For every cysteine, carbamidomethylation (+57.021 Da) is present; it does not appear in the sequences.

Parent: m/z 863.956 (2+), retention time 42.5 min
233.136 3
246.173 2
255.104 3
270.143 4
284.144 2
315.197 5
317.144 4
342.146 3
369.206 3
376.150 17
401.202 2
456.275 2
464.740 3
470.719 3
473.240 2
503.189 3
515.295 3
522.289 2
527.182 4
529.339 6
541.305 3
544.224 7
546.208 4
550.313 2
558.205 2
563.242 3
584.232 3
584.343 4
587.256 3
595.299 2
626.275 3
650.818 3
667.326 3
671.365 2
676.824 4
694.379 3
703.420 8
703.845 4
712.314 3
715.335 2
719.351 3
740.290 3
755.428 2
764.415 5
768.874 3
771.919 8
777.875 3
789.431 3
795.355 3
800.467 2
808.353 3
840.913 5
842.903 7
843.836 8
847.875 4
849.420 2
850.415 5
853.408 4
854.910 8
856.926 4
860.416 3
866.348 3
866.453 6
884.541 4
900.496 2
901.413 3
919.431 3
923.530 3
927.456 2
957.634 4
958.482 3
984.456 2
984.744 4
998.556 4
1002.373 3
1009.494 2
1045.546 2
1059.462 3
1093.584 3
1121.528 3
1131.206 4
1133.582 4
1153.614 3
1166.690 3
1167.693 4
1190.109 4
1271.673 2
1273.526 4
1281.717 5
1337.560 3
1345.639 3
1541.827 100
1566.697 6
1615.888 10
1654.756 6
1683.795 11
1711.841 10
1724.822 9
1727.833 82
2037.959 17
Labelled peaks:
| m/z | ion |
|---|---|
| 529.339 | y5 |
| 1166.690 | y11 |
| 1281.717 | y12 +D |
| 1541.827 | y14 +PY |
| 1167.693 | y11 M+1 |
Putative peptide: NAPYDPADIQLTAIPK
Certainty: fairly high
Next best: none close
Mods: none
Elemental formula: C78H123N19O25
Theoretical neutral mass: 1725.8938 Da
Protein match: TonB-dependent receptor, plug (Fjoh_3092, A5FFB9)
Residues: 281-296
Protein's organism: Flavobacterium johnsoniae
Measured neutral mass: 1725.897 Da
Order taken from the database: N1-A2, P3-Y4, P6-L11, T12-K16

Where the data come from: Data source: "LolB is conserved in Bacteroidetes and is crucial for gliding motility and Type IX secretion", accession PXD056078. Material from Flavobacterium johnsoniae was analysed. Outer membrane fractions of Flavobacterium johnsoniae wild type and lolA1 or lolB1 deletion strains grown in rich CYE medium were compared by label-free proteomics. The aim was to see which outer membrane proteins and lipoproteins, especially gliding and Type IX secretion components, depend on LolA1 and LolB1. The digesting enzyme was trypsin. Instrument: timsTOF Pro.